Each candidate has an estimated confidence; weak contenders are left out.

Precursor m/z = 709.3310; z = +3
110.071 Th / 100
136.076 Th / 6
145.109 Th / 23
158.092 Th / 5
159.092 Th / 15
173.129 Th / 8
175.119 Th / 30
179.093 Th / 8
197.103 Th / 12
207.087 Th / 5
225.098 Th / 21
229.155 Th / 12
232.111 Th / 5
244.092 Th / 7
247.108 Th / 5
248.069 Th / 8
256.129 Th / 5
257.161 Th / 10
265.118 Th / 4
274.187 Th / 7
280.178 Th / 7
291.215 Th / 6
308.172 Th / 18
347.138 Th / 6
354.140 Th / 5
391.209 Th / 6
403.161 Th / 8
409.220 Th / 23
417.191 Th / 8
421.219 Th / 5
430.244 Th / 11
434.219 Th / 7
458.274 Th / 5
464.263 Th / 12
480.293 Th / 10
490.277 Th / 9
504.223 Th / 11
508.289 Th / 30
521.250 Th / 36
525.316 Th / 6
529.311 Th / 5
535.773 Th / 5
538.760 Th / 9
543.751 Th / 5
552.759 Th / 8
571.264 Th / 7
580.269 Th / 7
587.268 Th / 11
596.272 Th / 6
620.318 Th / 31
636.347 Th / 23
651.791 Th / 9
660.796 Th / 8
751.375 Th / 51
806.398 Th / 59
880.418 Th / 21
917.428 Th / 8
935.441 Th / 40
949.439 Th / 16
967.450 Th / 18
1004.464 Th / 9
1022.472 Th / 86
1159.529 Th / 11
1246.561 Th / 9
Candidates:
1. [iTRAQ4plex]-YTVQDESHSEWVSC[Carbamidomethyl]VR [0.99]
Modifications: an iTRAQ 4-plex tag on the N-terminus and carbamidomethylation on C14; Formula: C88[13C]3H136N25[15N]O31S; Theoretical neutral mass: 2124.9657 Da; Mass error: +2.6 ppm; Explained intensity: 89%; Precursor neutral mass: 2124.971 Da
Fragment assignments:
- Imm-H, 110.071
- Imm-Y, 136.076
- intact tag, 145.109
- y_1-NH3, 158.092
- Imm-W, 159.092
- y_1, 175.119
- internal-SH-CO, 197.103
- internal-SH-H2O, 207.087
- internal-SH, 225.098
- internal-QD, 244.092
- internal-SC[Carbamidomethyl], 248.069
- y_2-NH3, 257.161
- y_2, 274.187
- a_1, 280.178
- b_1, 308.172
- internal-VSC[Carbamidomethyl], 347.138
- internal-ESH, 354.140
- b_2-H2O, 391.209
- internal-SEW, 403.161
- b_2, 409.220
- y_3-NH3, 417.191
- y_3, 434.219
- a_3, 480.293
- b_3-H2O, 490.277
- y_4-NH3, 504.223
- b_3, 508.289
- y_4, 521.250
- b_8-H2O++, 543.751
- b_8++, 552.759
- y_9-H2O++, 571.264
- y_9++, 580.269
- b_9-H2O++, 587.268
- b_9++, 596.272
- y_5, 620.318
- b_4, 636.347
- b_10-H2O++, 651.791
- b_10++, 660.796
- b_5, 751.375
- y_6, 806.398
- b_6, 880.418
- y_7-H2O, 917.428
- y_7, 935.441
- b_7-H2O, 949.439
- b_7, 967.450
- y_8-H2O, 1004.464
- y_8, 1022.472
- y_9, 1159.529
- y_10, 1246.561

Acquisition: The sample derives from Mus musculus. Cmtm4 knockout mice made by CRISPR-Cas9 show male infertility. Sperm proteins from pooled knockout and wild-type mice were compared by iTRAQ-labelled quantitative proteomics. Recorded for this sample: material: sperm; itraq mix: Cmtm4 knockout and wild type. Proteolytic enzyme: trypsin. Measurements were performed with Q Exactive as the instrument.